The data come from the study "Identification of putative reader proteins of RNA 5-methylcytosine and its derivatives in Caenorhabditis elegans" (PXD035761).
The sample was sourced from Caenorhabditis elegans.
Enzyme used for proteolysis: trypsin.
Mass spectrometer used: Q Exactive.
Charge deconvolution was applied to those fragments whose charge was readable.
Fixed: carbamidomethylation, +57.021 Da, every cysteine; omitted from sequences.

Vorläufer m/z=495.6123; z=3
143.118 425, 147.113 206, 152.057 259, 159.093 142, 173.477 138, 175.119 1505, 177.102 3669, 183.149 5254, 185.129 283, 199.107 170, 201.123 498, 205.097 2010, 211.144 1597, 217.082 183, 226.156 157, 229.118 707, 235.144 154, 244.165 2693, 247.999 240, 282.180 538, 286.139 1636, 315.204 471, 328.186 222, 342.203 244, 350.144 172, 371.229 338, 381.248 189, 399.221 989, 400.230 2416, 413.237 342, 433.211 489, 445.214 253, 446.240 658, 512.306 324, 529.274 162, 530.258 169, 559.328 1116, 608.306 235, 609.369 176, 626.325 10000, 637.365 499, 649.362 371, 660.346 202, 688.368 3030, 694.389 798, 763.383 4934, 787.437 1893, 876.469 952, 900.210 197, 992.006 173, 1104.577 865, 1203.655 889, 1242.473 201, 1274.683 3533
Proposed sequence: PLAVDLLHPEPQR
Conf.: secure
Molecular formula: C67H109N19O19
Calculated mass: 1483.8147 Da
Precursor mass error: +0.2 ppm
Explained intensity: 64%
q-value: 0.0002
Taxon: Caenorhabditis elegans
Neutral mass: 1483.815 Da
Interpreted peaks:
  175.119 y1
  183.149 a2
  185.129 LA internal
  201.123 DL-CO internal
  211.144 b2
  229.118 DL internal
  282.180 b3
  286.139 AVD internal
  328.186 VDL internal
  342.203 DLL internal
  381.248 b4
  399.221 LAVD internal
  400.230 y3
  529.274 y4
  626.325 y5
  694.389 y12^2
  763.383 y6
  876.469 y7
  1104.577 y9
  1203.655 y10
  1274.683 y11